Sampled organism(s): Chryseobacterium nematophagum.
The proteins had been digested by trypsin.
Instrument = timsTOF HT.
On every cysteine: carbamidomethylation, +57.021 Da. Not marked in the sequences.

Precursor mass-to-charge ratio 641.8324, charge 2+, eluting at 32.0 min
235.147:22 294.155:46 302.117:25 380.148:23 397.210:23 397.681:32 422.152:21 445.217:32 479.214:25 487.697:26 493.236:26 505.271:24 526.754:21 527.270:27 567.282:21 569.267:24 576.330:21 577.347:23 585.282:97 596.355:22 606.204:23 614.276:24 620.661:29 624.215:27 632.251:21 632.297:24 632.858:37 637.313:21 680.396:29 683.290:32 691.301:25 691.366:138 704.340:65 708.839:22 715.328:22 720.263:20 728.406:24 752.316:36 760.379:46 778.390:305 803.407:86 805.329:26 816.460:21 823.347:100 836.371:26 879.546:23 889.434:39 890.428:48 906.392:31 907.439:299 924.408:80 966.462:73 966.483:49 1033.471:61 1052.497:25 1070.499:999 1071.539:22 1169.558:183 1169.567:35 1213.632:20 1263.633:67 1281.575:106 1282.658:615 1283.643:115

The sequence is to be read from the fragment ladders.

Precursor neutral mass is 1281.650 Da (m/z 641.8324, charge state 2+).

y series (read from the C-terminus; start 19.018, water plus a proton):
y(n) 576.330: +557.312 = an unassigned stretch
y(n) 691.366: +115.036 = D
y(n) 778.390: +87.024 = S
y(n) 907.439: +129.049 = E
y(n) 1070.499: +163.060 = Y
y(n) 1169.567: +99.068 = V
The whole peptide (MH+) lies 113.09 above the last y ion, matching L/I

b-ion ladder, read starting at the N-terminus, from a single proton (1.007):
b(n) 505.271: +504.264 = an unassigned stretch
b(n) 836.371: +331.100 = an unassigned stretch
From the end of the b ladder to the whole peptide (MH+, less water): 428.28 = an unassigned stretch

Given the precursor mass, the b ion at 836.371 and the y ion at 576.330 break bonds that are 129.04 apart: E

That gives LVYESDE[428.28]; these steps do not settle the rest. Leu and Ile weigh the same, so both are written L.

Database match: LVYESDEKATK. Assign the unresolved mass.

- KATK: calculated 428.275, observed 428.28
The whole peptide comes to 1281.645 Da, against 1281.650 measured.

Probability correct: 99%
Labelled peaks:
m/z 380.148: int. YES
m/z 445.217: y8-H2O++
m/z 479.214: int. VYES
m/z 505.271: b4
m/z 526.754: y9-H2O++
m/z 576.330: y5
m/z 585.282: y10++
m/z 691.366: y6
m/z 760.379: y7-H2O
m/z 778.390: y7
m/z 836.371: b7
m/z 889.434: y8-H2O
m/z 907.439: y8
m/z 1052.497: y9-H2O
m/z 1070.499: y9
m/z 1169.567: y10
m/z 1282.658: prec